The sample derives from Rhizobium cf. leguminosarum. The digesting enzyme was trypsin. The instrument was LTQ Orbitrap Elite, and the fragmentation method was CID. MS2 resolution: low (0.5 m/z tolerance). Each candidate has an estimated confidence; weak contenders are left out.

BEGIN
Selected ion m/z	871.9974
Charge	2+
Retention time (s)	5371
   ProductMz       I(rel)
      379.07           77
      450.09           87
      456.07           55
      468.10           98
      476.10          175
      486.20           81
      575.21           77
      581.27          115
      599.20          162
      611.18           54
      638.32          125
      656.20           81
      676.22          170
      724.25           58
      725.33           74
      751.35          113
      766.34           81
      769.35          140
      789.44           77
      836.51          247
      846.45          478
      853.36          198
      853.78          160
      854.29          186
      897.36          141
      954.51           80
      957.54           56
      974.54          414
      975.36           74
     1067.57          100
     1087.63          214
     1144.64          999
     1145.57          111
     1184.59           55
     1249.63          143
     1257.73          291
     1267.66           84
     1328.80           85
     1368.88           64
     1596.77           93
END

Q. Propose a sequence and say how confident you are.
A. EALTAIGIQGLTVTEVK
Assignment confidence: firm

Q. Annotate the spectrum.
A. 468.10 (b5-H2O), 476.10 (y4), 486.20 (b5), 575.21 (y5), 581.27 (b6-H2O), 599.20 (b6), 638.32 (b7-H2O), 656.20 (b7), 676.22 (y6), 751.35 (b8-H2O), 769.35 (b8), 789.44 (y7), 846.45 (y8), 897.36 (b9), 954.51 (b10), 957.54 (y9-NH3), 974.54 (y9), 975.36 (y9 M+1), 1067.57 (b11), 1087.63 (y10), 1144.64 (y11), 1145.57 (y11 M+1), 1249.63 (b13-H2O), 1257.73 (y12), 1267.66 (b13), 1328.80 (y13), 1368.88 (b14), 1596.77 (b16)

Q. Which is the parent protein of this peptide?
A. Nitrogen regulatory protein P-II (BA011_18835, A0A1B1CCW9, Rhizobium leguminosarum), residues 22 to 38; the same sequence is also encoded elsewhere (other genes: 4).

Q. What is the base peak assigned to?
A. The signal at m/z 1144.64 is annotated y11: the last 11 residues (GIQGLTVTEVK), charge 1+.

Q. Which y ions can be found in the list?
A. y4, y5, y6, y7, y8, y9, y10, y11, y12 and y13.

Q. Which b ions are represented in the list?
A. b5, b6, b7, b8, b9, b10, b11, b13, b14 and b16.